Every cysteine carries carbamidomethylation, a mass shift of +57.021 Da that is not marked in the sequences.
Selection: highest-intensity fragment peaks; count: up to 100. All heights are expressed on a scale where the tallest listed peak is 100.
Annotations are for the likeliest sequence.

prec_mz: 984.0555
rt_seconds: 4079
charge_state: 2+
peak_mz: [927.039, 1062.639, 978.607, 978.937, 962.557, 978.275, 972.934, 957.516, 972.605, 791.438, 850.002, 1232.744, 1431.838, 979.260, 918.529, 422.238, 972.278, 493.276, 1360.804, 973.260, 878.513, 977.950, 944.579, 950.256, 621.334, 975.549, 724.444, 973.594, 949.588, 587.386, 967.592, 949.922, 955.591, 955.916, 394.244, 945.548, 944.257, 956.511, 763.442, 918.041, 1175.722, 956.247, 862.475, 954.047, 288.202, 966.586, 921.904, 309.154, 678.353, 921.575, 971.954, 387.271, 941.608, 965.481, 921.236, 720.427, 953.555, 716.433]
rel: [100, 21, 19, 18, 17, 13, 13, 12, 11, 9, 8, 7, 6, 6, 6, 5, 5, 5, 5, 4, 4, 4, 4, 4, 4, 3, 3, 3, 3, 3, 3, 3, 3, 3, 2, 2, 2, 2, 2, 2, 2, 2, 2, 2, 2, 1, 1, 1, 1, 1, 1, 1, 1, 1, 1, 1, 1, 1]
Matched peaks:
m/z 288.20: y2
m/z 309.15: int PGPG
m/z 387.27: y3
m/z 422.24: int PGPGL
m/z 493.28: int PGPGLA
m/z 587.39: y5
m/z 724.44: y6
m/z 850.00: y16^2
m/z 878.51: y17^2
m/z 918.04: y18-H2O^2
m/z 918.53: y18-NH3^2
m/z 927.04: y18^2
m/z 975.55: parent-NH3^2
m/z 1062.64: y9
m/z 1175.72: y10
m/z 1232.74: y11
m/z 1360.80: y12
m/z 1431.84: y13
Possible identities:
1) [+43.0058]-APGPGLAQGLPQLHSLVLR: 0.90
PTMs: carbamylation on the N-terminus
Molecular formula: C88H147N27O24
Matched intensity: 50%
Cleavages seen: 12 of 18
From protein: Leucine-rich repeat-containing protein 47 (LRRC47, Q8N1G4)
Protein's organism: Homo sapiens
Observed mass: 1966.096 Da
Order taken from the database: P4-L6, P11-L13, S15-L16, L18-R19

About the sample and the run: Source species: Homo sapiens. Sample conditions: strain: BT-474; material: cultured breast cancer cells; extract: full proteome, hydrophilic strong anion exchange fractionation; fraction: 1. Protease for the digest: trypsin. Fragmentation method: HCD.